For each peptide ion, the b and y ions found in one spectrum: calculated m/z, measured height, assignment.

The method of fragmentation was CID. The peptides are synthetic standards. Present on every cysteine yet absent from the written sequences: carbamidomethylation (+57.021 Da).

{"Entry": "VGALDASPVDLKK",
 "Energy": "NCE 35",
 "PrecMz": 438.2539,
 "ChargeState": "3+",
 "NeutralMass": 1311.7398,
 "moz": [138.108,147.113,157.097,194.650,228.134,252.163,275.208,301.697,341.218,350.224,388.292,393.740,429.258,456.245,486.772,503.319,527.282,543.314,578.832,602.387,607.343,614.314,699.440,711.367,786.472,810.436,857.509,925.463,972.536,1038.547,1085.620],
 "I": [1,1,7,1,4,1,1,1,3,13,1,3,10,3,18,3,3,13,53,2,100,7,6,1,1,1,1,1,1,1,1],
 "ion": ["y2++","y1","b2","y3++","b3","y4++","y2","y5++","b4","y6++","y3","y7++","y8++","b5","y9++","y4","b6","y10++","y11++","y5","y12++","b7","y6","b8","y7","b9","y8","b10","y9","b11","y10"]}

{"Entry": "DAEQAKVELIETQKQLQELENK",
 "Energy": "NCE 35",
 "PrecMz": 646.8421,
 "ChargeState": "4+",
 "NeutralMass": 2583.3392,
 "moz": [187.071,252.145,261.156,316.114,322.156,371.690,377.212,380.695,390.198,419.898,436.211,437.237,444.173,453.581,492.753,496.595,501.267,503.282,515.210,528.614,534.290,549.295,565.314,571.300,608.995,613.817,629.344,632.325,664.341,679.867,690.720,694.695,714.399,728.370,732.390,742.373,744.389,757.085,760.384,775.404,792.417,800.931,856.447,857.473,871.416,873.468,912.989,921.994,971.528,977.018,984.500,1001.526,1035.576,1041.539,1097.584,1129.621,1162.603,1199.645,1219.624,1226.626,1257.680,1327.674,1455.733],
 "I": [1,1,2,3,1,7,1,2,5,1,3,4,2,4,24,6,2,8,8,16,17,21,10,13,15,14,25,23,8,67,6,20,14,7,7,10,100,17,19,13,13,51,43,22,12,4,14,4,2,5,28,1,1,5,7,1,1,1,1,1,1,1,1],
 "ion": ["b2","y4++","y2","b3","b6++","b7++","y9+++","y6++","y3","y10+++","b8++","y7++","b4","y11+++","b9++","y12+++","y8++","y4","b5","b14+++","y13+++","b10++","y9++","b15+++","b16+++","b11++","y10++","y5","b12++","y11++","y17+++","b18+++","y18+++","b13++","b19+++","b7","y12++","y19+++","y6","b20+++","b14++","y13++","b15++","y14++","b8","y7","b16++","y15++","y16++","b17++","b9","y8","y17++","b18++","b10","y9","b20++","y20++","b21++","b11","y10","b12","b13"]}

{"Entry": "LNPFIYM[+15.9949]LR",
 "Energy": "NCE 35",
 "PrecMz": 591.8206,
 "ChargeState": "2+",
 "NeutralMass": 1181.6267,
 "moz": [175.119,228.134,288.203,325.187,356.197,429.731,435.238,472.255,478.257,535.279,585.340,598.302,711.386,748.403,858.454,895.438,955.507,1008.522,1069.550],
 "I": [1,5,1,1,1,1,1,1,100,3,1,4,3,1,1,1,20,1,1],
 "ion": ["y1","b2","y2","b3","y5++","y6++","y3","b4","y7++","y8++","b5","y4","y5","b6","y6","b7","y7","b8","y8"]}

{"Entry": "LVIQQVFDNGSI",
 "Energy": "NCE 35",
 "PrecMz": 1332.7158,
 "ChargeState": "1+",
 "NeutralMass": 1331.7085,
 "moz": [390.198,454.302,505.225,582.361,652.294,681.429,751.362,828.498,879.421,943.525,1007.479,1057.568,1114.589,1120.563,1201.621,1219.632],
 "I": [1,3,1,19,7,67,15,53,16,60,26,68,77,31,100,4],
 "ion": ["y4","b4","y5","b5","y6","b6","y7","b7","y8","b8","y9","b9","b10","y10","b11","y11"]}

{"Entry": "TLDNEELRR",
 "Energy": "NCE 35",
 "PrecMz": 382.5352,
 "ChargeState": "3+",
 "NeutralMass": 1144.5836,
 "moz": [175.119,215.139,222.656,287.177,330.166,331.220,351.698,408.720,444.209,444.304,466.233,486.243,522.775,573.251,573.347,702.294,702.389],
 "I": [1,7,1,1,1,1,1,4,1,1,100,1,11,1,1,1,1],
 "ion": ["y1","b2","y3++","y4++","b3","y2","y5++","y6++","b4","y3","y7++","b8++","y8++","b5","y4","b6","y5"]}

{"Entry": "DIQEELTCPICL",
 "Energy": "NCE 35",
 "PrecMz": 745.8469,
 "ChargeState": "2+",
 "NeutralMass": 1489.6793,
 "moz": [229.118,292.133,357.177,405.217,486.219,502.269,615.262,662.300,728.346,763.348,829.394,876.432,989.424,1005.474,1086.477,1134.517,1199.561,1262.576,1359.592],
 "I": [4,14,5,3,11,98,75,40,100,54,30,38,39,11,2,7,21,3,1],
 "ion": ["b2","y2","b3","y3","b4","y4","b5","y5","b6","y6","b7","y7","b8","y8","b9","y9","b10","y10","b11"]}

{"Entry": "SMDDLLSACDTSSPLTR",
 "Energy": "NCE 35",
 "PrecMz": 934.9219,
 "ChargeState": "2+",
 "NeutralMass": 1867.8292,
 "moz": [276.167,334.107,389.251,449.134,486.303,554.259,562.218,573.336,654.317,660.367,675.302,710.859,761.415,762.334,768.372,825.886,833.371,876.442,891.406,993.402,1036.473,1107.510,1108.429,1194.542,1209.476,1296.508,1307.626,1383.540,1420.710,1480.593,1535.737,1593.677,1650.764,1694.725],
 "I": [2,1,2,3,42,1,8,27,1,19,20,2,15,16,3,2,14,20,5,7,61,40,20,100,8,9,26,15,3,1,1,3,1,4],
 "ion": ["y2","b3","y3","b4","y4","y10++","b5","y5","y12++","y6","b6","y13++","y7","b7","y14++","y15++","b8","y8","y16++","b9","y9","y10","b10","y11","b11","b12","y12","b13","y13","b14","y14","b15","y15","b16"]}

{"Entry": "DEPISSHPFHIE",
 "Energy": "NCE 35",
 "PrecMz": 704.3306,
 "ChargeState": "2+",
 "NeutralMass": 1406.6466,
 "moz": [245.077,261.145,342.130,390.195,398.203,432.198,433.711,455.214,477.227,505.733,533.769,542.246,545.272,574.262,582.296,629.278,630.804,642.325,646.817,766.337,779.383,863.389,866.416,953.448,1010.458,1066.532,1147.517,1163.584,1260.601,1292.627],
 "I": [3,4,4,1,4,1,1,3,3,1,2,2,3,19,100,2,21,32,17,13,6,1,11,30,4,4,10,9,1,1],
 "ion": ["b2","y2","b3","y6++","y3","b8++","y7++","b4","y8++","b9++","y9++","b5","y4","b10++","y10++","b6","b11++","y5","y11++","b7","y6","b8","y7","y8","b9","y9","b10","y10","b11","y11"]}

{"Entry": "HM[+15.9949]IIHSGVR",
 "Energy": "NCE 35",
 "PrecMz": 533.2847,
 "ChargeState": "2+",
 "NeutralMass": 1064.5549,
 "moz": [175.119,274.187,278.154,285.102,331.209,334.696,391.238,398.186,418.241,446.229,464.755,511.270,555.300,648.329,668.384,735.361,781.468,891.451,928.503],
 "I": [3,2,2,25,6,8,2,17,22,9,100,43,21,8,55,3,92,8,22],
 "ion": ["y1","y2","y5++","b2","y3","y6++","y7++","b3","y4","b8++","y8++","b4","y5","b5","y6","b6","y7","b8","y8"]}